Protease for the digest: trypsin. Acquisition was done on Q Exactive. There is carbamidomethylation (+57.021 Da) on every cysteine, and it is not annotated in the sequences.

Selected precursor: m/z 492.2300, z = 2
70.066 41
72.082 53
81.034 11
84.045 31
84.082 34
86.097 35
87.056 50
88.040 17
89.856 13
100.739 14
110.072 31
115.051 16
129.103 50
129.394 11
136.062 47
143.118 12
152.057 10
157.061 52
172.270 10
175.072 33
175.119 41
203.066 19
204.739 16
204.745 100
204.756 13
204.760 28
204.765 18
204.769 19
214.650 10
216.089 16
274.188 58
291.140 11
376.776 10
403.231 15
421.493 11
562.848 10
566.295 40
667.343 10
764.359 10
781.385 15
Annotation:
y1	175.119
y2	274.188
y3	403.231
y4	566.295
y5	667.343
y6	781.385
b2	203.066
y6-NH3	764.359
a2	175.072
immonium V	72.082
immonium E-H2O	84.045
immonium N	87.056
immonium D	88.040
Possible identities:
#1 SDNTYEVR | highly likely
Modified residues: none
Error: +10.0 ppm
Residues whose order the peaks leave open: S1-D2